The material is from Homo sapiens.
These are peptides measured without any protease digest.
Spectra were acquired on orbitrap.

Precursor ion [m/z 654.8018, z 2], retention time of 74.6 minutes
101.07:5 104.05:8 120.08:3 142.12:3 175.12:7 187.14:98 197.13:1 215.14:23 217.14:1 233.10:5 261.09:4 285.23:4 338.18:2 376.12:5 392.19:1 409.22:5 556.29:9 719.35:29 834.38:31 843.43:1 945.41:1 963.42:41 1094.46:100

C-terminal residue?
Arginine (R)

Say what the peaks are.
y1 (175.12) | y2 (338.18) | y3 (409.22) | y4 (556.29) | y5 (719.35) | y6 (834.38) | y7 (963.42) | y8 (1094.46) | b2 (215.14) | y3-NH3 (392.19) | y7-H2O (945.41) | b2-H2O (197.13) | a2 (187.14) | ME-CO internal (233.10) | ME internal (261.09) | MED internal (376.12) | immonium M (104.05) | immonium F (120.08)

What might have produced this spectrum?
TIMEDYFAYR
P(correct): 99%

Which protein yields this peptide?
SWI/SNF-related matrix-associated actin-dependent regulator of chromatin subfamily A member 4 (SMARCA4, P51532), residues 1110 to 1119.

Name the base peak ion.
The ion at m/z 1094.46 is y8, corresponding to the last 8 residues (MEDYFAYR), charge 1+.

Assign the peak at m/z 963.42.
At m/z 963.42 the ion is y7, which denotes the last 7 residues (EDYFAYR), charge 1+.

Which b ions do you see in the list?
b2.